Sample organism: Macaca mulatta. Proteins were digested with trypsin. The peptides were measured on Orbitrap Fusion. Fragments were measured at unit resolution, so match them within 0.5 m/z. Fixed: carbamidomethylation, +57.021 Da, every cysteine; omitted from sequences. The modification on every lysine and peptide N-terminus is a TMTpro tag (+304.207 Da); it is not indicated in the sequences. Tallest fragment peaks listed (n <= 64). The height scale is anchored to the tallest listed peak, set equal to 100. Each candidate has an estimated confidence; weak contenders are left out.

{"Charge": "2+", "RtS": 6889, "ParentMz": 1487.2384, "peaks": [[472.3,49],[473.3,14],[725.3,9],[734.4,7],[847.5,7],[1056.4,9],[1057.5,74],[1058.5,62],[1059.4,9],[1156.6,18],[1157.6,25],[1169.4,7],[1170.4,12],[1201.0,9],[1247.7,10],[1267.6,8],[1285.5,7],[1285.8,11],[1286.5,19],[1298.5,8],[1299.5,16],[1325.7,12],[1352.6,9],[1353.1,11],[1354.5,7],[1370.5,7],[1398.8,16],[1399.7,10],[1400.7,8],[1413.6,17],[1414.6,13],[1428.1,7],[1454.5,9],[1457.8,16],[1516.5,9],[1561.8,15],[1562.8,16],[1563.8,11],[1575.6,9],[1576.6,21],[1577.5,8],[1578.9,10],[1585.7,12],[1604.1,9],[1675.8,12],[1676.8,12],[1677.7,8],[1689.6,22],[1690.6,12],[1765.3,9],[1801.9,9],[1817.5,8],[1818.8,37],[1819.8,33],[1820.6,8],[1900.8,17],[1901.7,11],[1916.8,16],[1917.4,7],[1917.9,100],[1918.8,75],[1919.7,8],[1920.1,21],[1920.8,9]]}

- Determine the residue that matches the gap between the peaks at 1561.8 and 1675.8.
  A gap of 114.0 fits asparagine (N), residue mass 114.0.

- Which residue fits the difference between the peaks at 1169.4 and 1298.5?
  A gap of 129.1 fits glutamate (E), residue mass 129.0.

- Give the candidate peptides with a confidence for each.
  1. QEYSENNENYIEVPLIFDPVTR: 0.99

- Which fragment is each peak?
  472.3 y(4) | 734.4 y(6) | 847.5 y(7) | 1057.5 y(9) | 1156.6 y(10) | 1285.5 y(11) | 1398.8 y(12) | 1561.8 y(13) | 1675.8 y(14) | 725.3 b(3) | 1169.4 b(7) | 1298.5 b(8) | 1575.6 b(10) | 1916.8 b(13) | 1267.6 y(11)-H2O | 473.3 y(4) iso1 | 1058.5 y(9) iso1 | 1399.7 y(12) iso1 | 1562.8 y(13) iso1 | 1676.8 y(14) iso1

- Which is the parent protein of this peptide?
  Interleukin-1 receptor type 2 (EGK_05626, A0A8J8XTE9), residues 296 to 317 (shared; other genes: 1).

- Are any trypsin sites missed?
  The peptide contains none.